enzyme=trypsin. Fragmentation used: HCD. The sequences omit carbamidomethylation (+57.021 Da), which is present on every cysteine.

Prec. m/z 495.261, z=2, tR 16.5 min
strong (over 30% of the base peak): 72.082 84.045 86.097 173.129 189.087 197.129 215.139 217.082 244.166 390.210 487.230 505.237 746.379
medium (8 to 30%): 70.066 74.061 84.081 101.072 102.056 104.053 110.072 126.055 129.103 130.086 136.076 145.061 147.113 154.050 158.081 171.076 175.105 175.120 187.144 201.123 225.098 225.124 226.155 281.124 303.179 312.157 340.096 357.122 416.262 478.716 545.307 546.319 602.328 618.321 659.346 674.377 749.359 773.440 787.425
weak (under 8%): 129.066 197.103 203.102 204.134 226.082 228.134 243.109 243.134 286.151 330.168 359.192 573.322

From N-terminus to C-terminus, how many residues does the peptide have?
Number of residues: 9.

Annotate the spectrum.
{"imm P": 70.066, "imm V": 72.082, "imm T": 74.061, "imm E-H2O": 84.045, "imm K-NH3": 84.081, "imm L/I": 86.097, "imm E": 102.056, "y(1)-H2O": 129.103, "y(1)-NH3": 130.086, "y(1)": 147.113, "a(2)": 189.087, "b(2)": 217.082, "y(2)-H2O": 226.155, "y(2)": 244.166, "y(3)": 359.192, "y(5)": 573.322, "y(6)": 674.377, "y(7)": 773.440}

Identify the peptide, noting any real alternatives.
- SEVTTIDPK (95%)
Probably co-isolated: ELSGGELQR (2+, m/z 494.76): y(1) 175.120, b(2) 243.134, y(2) 303.179, b(3) 330.168, y(3) 416.262, y(4) 545.307, y(5) 602.328, y(6) 659.346, y(7) 746.379